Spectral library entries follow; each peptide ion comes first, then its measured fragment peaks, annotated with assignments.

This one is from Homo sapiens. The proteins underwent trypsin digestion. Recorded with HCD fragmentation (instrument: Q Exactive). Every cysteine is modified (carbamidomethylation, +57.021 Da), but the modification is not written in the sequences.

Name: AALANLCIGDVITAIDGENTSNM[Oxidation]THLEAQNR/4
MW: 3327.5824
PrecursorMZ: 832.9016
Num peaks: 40
173.0918 22 int(TA)
197.1282 17
201.1232 19 int(ID-CO)
229.1180 14 int(ID)
256.1652 25 b3
327.2020 17 b4
417.2203 15 y3
424.2179 18 b5-NH3
441.2447 18 b5
488.2561 44 y4
537.3021 24 b6-NH3
554.3286 30 b6
617.2986 47 y5
647.8430 22
658.8033 19 y11++
709.3264 20 y12++
730.3823 32 y6
741.3578 15
766.3469 35 y13++
827.3679 28
827.8814 24
850.8707 16 y15-NH3++
859.3791 77 y15++
867.4437 38 y7
876.3826 19
884.8925 38 y16-CH4SO++
907.8876 18 y16-H2O++
908.3830 30 y16-NH3++
916.8923 100 y16++
941.4335 23 y17-CH4SO++
964.9239 16 y17-NH3++
968.4910 31 y8
973.4335 46 y17++
999.4894 60 b10
1008.9529 24 y18++
1027.4751 15 y19-CH4SO++
1059.4764 37 y19++
1081.5320 15 b11-NH3
1098.5599 48 b11
1500.7662 15
Conf.: confident

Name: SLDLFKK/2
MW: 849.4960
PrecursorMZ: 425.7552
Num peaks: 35
110.0714 5
120.0808 15 imm F
128.1069 3
129.1022 30 y1-H2O
130.0861 6 y1-NH3
136.0755 4
143.1178 2
147.1126 8 y1
173.1283 100 a2
175.1190 3
201.1231 18 b2
229.1181 8 int(LD)
233.1658 1
249.1595 2
253.0928 4
257.1974 3 y2-H2O
275.2074 12 y2
276.1704 14 int(FK)
303.8699 3
303.8916 2
316.1502 8 b3
319.1614 2
333.2131 2
376.1870 3 int(DLF)
382.2388 5 y6++
422.2753 8 y3
466.2281 1
522.2932 2
535.3588 10 y4
608.3392 7
632.3778 2 y5-H2O
633.3626 2 y5-NH3
650.3855 44 y5
763.4699 3 y6
778.4453 2
Conf.: confident

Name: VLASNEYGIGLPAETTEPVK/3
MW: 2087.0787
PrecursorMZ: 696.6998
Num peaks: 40
107.9422 4
129.1021 6 y1-H2O
130.0861 3 y1-NH3
136.0755 7 imm Y
141.1020 12 int(PA-CO)
143.1178 6
147.1125 8 y1
157.1333 6
169.0969 14 int(PA)
185.1646 12 a2
213.1596 8 b2
298.1393 10 int(PAE)
343.2335 23 y3
399.1863 3 int(PAET)
454.2646 3 y4-H2O
472.2756 3 y4
477.2502 4 y9-H2O++
486.2547 51 y9++
573.3232 6 y5
611.2651 7
614.3134 5 b6
629.2761 12 int(PAETTE)
674.3707 13 y6
785.4012 4 y7-H2O
803.4124 25 y7
816.3855 5 b8-H2O
817.3726 8 b8-NH3
825.3970 4
834.3961 14 b8
874.4517 27 y8
922.4332 4
953.4925 5 y9-H2O
971.5017 100 y9
986.4907 4 b10-H2O
987.4790 6 b10-NH3
993.4672 3
1004.5023 13 b10
1084.5851 3 y10
1141.6061 12 y11
1209.5427 5
Conf.: confident